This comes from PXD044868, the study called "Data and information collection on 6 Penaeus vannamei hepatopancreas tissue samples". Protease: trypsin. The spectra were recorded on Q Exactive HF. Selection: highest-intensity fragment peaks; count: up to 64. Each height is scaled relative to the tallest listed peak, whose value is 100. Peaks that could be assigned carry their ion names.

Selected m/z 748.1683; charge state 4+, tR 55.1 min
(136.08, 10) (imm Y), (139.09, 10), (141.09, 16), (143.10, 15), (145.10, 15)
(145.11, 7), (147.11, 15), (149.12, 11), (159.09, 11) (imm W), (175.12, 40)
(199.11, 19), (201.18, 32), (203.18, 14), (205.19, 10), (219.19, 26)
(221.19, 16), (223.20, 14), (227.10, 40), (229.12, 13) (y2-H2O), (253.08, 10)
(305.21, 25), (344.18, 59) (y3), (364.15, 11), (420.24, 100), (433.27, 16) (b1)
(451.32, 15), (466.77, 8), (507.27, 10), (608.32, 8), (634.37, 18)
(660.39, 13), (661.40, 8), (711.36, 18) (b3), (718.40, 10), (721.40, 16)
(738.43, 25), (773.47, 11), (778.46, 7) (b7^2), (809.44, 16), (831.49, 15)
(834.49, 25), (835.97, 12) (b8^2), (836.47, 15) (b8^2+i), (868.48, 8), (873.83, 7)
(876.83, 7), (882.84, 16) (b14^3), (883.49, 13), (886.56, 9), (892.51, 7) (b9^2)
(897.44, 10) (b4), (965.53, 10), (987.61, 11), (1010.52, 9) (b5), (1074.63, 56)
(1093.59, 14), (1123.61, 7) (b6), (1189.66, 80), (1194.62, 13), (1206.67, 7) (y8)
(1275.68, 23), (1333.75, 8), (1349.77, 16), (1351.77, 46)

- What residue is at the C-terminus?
  That is valine (V).

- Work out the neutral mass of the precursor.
  2988.644 Da, i.e. (m/z − 1.00728) × 4.

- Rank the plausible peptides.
  [iTRAQ8plex]-QYDWLIK[iTRAQ8plex]DLEEATK[iTRAQ8plex]PEV
Certainty: high

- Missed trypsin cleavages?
  Missed after K7; count 1.

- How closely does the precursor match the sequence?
  Calculation gives m/z 748.1717, hence an error of -4.5 ppm.